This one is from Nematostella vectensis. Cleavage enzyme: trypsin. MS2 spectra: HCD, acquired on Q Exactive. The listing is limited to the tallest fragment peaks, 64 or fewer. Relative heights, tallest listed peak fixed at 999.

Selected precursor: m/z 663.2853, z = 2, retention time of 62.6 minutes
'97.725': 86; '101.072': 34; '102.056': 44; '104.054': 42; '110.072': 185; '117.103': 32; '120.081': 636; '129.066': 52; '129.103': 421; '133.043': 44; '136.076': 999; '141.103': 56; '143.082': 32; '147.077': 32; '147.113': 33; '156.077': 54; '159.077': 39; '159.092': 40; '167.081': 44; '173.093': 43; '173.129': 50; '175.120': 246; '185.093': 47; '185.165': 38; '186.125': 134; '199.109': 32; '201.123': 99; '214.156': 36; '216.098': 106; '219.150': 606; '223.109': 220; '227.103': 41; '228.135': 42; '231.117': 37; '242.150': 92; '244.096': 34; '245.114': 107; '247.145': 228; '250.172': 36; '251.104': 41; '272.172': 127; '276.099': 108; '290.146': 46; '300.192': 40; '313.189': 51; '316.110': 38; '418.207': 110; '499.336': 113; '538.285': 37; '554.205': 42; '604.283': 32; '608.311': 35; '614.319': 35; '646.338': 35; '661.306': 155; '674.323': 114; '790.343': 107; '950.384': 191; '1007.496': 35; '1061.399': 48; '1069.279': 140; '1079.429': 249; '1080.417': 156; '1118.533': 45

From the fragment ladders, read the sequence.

The precursor is at m/z 663.2853, its charge is 2+, and its neutral mass is 1324.556 Da.

For the y series, read from the C-terminus and start from water plus a proton (19.018):
y1 175.120: +156.102 = R
y2 290.146: +115.026 = D
y3 418.207: +128.061 = Q
y4 604.283: +186.076 = W
y5 661.306: +57.023 = G
y6 790.343: +129.037 = E
y7 950.384: +160.041 = C(+57.02)
y8 1079.429: +129.045 = E
Mass difference, last y ion to MH+: 246.13 = possibly F + V (order not shown)

These steps get as far as [gap 246.13]EC[+57.0215]EGWQDR, leaving the gaps open.

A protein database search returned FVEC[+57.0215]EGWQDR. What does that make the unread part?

FV weighs 246.137, for the gap of 246.13.
Whole peptide: calculated 1324.551 Da, measured 1324.556.

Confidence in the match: 0.99
What each peak is: 120.08 [imm(F)], 219.15 [a2], 1079.43 [y8], 175.12 [y1], 247.15 [b2], 950.38 [y7], 661.31 [y5], 418.21 [y3], 790.34 [y6], 1061.40 [y8-H2O], 290.15 [y2], 133.04 [imm(C(cam))], 102.06 [imm(E)], 159.09 [imm(W)], 101.07 [imm(Q)], 604.28 [y4]